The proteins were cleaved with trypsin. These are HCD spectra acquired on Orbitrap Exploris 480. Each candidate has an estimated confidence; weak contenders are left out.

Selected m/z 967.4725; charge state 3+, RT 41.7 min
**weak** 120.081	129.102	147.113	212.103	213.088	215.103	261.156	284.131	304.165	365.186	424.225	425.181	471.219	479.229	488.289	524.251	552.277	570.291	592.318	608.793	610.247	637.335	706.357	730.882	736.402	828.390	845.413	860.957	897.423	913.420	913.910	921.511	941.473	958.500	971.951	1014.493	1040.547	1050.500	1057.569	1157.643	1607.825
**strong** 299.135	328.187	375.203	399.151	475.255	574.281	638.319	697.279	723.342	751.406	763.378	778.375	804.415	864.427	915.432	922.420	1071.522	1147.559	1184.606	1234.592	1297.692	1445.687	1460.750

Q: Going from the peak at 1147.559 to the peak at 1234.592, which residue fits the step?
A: Measured gap 87.033 versus residue mass 87.032: a match to serine (S).

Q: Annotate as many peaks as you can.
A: imm(F) 120.081; a2 129.102; y1 147.113; PN internal 212.103; PD internal 213.088; PNS internal 299.135; b3 304.165; y3 365.186; b4 375.203; PDAD internal 399.151; INNE internal 471.219; y4 479.229; b5 488.289; y10^2 574.281; y5 592.318; y11-18^2 608.793; PDADPN internal 610.247; y6 706.357; y13^2 723.342; y7 763.378; b8-17 828.390; b8 845.413; y8 864.427; y17-18^2 913.420; y17-17^2 913.910; y17^2 922.420; b9-17 941.473; b9 958.500; y18^2 971.951; b10-17 1040.547; y9 1050.500; b10 1057.569; y10 1147.559; y11 1234.592; y13 1445.687

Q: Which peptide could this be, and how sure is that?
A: GVFAINNELVPDADPNSPWTGNINSMK (confidence 99%)
Apparently also in the isolation window: DVIFYLIGVHPEYQNK [z=2] - b2 215.103; y2 261.156; b3 328.187; b4 475.255; y4 552.277; b5 638.319; b6 751.406; y6 778.375; y7 915.432; b8 921.511; y9 1071.522; b10 1157.643; y10 1184.606; y11 1297.692; y12 1460.750; y13 1607.825